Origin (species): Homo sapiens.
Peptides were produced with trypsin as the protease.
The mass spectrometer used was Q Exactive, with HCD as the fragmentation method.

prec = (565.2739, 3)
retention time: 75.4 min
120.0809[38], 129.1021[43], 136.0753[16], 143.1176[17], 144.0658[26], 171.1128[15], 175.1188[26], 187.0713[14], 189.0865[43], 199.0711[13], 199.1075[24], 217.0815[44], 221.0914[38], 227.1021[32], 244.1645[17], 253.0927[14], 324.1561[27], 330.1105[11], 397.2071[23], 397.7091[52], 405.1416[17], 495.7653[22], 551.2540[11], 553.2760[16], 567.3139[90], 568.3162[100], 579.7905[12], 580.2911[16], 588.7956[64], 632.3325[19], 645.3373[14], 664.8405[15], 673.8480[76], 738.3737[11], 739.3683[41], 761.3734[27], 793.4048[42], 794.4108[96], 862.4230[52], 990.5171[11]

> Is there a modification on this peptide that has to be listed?
No, nothing to report.

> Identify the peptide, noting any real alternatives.
DTMGIADKTENTLER [0.99]

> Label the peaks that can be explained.
673.8480 → y12 2+
588.7956 → y10 2+
862.4230 → y7
217.0815 → b2
189.0865 → a2
739.3683 → y13 2+
761.3734 → y6
175.1188 → y1
495.7653 → y8 2+
632.3325 → y5
405.1416 → b4
143.1176 → int GI-CO
553.2760 → y9 2+
580.2911 → y10-H2O 2+ isotope
171.1128 → int GI
664.8405 → y12-H2O 2+
187.0713 → int AD
645.3373 → y11 2+
199.0711 → b2-H2O
579.7905 → y10-H2O 2+
990.5171 → y8
330.1105 → b3-H2O